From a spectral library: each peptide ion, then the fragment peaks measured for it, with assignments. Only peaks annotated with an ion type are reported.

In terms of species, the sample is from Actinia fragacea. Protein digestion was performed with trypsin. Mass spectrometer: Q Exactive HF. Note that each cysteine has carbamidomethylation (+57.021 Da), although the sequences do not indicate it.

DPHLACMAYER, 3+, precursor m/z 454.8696
[467.224, 100%] [y3]
[538.260, 95%] [y4]
[157.133, 60%] [int(LA-CO)]
[104.053, 51%] [immonium M]
[175.118, 42%] [y1]
[133.043, 36%] [immonium C(cam)]
[694.294, 31%] [b6]
[136.075, 31%] [immonium Y]
[669.300, 28%] [y5]
[534.265, 26%] [b5]
[185.128, 21%] [int(LA)]
[235.118, 19%] [int(PH)]
[304.160, 18%] [y2]
[579.269, 17%] [int(PHLAC)]
[110.071, 15%] [immonium H]
[419.239, 11%] [int(PHLA)]
[482.217, 11%] [int(HLAC)]
[463.228, 11%] [b4]
[350.145, 10%] [b3]
[251.149, 10%] [int(HL)]
[347.651, 8%] [b6²⁺]
[332.134, 8%] [b3-H2O]
[287.133, 7%] [y2-NH3]
[450.195, 7%] [y3-NH3]
[825.338, 7%] [b7]
[348.202, 6%] [int(PHL)]
[322.186, 6%] [int(HLA)]
[265.117, 6%] [int(YE-CO)]
[293.113, 5%] [int(YE)]
Estimated confidence: 99%

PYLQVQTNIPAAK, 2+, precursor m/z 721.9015
[136.075, 100%] [immonium Y]
[386.238, 88%] [y4]
[261.122, 80%] [b2]
[233.128, 66%] [a2]
[941.537, 30%] [y9]
[502.264, 25%] [b4]
[374.206, 24%] [b3]
[1182.681, 23%] [y11]
[842.470, 23%] [y8]
[1069.597, 19%] [y10]
[714.413, 18%] [y7]
[242.149, 14%] [int(LQ)]
[129.102, 13%] [y1-H2O]
[218.149, 13%] [y2]
[147.112, 12%] [y1]
[240.133, 12%] [int(PAA)]
[601.332, 11%] [b5]
[825.445, 10%] [y8-NH3]
[200.139, 10%] [y2-H2O]
[1052.577, 10%] [y10-NH3]
[228.134, 9%] [int(QV)]
[1057.564, 7%] [b9]
[499.323, 7%] [y5]
[613.365, 7%] [y6]
[457.240, 7%] [int(QVQT)]
[277.154, 6%] [int(YL)]
[101.071, 6%] [immonium Q]
[169.096, 6%] [int(PA)]
[130.086, 6%] [y1-NH3]
[729.388, 6%] [b6]
[944.474, 6%] [b8]
[249.159, 5%] [int(YL-CO)]
[474.267, 5%] [a4]
[1345.733, 5%] [y12]
Estimated confidence: 99%

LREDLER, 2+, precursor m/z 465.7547
[175.118, 100%] [y1]
[514.260, 58%] [b4]
[417.244, 45%] [y3]
[661.312, 39%] [y5]
[756.387, 39%] [b6]
[627.343, 25%] [b5]
[158.092, 24%] [y1-NH3]
[253.165, 23%] [b2-NH3]
[728.389, 19%] [a6]
[800.386, 15%] [y6-NH3]
[457.240, 14%] [prec-NH3²⁺]
[112.087, 12%] [immonium R-NH3]
[532.270, 11%] [y4]
[102.055, 10%] [immonium E]
[400.698, 8%] [y6-NH3²⁺]
[643.301, 7%] [y5-H2O]
[409.211, 7%] [y6²⁺]
[456.746, 6%] [prec-H2O²⁺]
[270.192, 6%] [b2]
Estimated confidence: 90%

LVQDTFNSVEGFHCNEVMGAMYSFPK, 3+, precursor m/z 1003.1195
[185.164, 100%] [a2]
[244.165, 87%] [y2]
[101.071, 44%] [immonium Q]
[213.159, 40%] [b2]
[1334.569, 33%] [y23²⁺ iso1]
[244.092, 31%] [int(QD)]
[120.081, 30%] [immonium F]
[900.426, 29%] [y8]
[1390.086, 29%] [y24-NH3²⁺ iso1]
[1031.467, 25%] [y9]
[129.102, 18%] [y1-H2O]
[478.263, 17%] [y4]
[341.218, 17%] [b3]
[391.232, 17%] [y3]
[641.325, 16%] [y5]
[147.112, 15%] [y1]
[226.154, 15%] [y2-H2O]
[1533.643, 14%] [y13]
[835.860, 13%] [y14²⁺]
[1095.470, 13%] [y19²⁺]
[1389.587, 13%] [y24-NH3²⁺]
[327.129, 12%] [int(QDT-H2O)]
[345.138, 12%] [int(QDT)]
[1334.068, 12%] [y23²⁺]
[937.903, 11%] [y16²⁺]
[228.134, 11%] [int(VQ)]
[136.075, 11%] [immonium Y]
[772.365, 11%] [y6]
[1373.608, 10%] [y12]
[1130.531, 10%] [y10]
[343.160, 9%] [int(VQD)]
[1152.489, 9%] [y20²⁺]
[1670.700, 9%] [y14]
[104.053, 8%] [immonium M]
[456.243, 7%] [b4]
[1226.026, 7%] [y21²⁺]
[1325.560, 6%] [y23-NH3²⁺]
[557.287, 6%] [b5]
Estimated confidence: 99%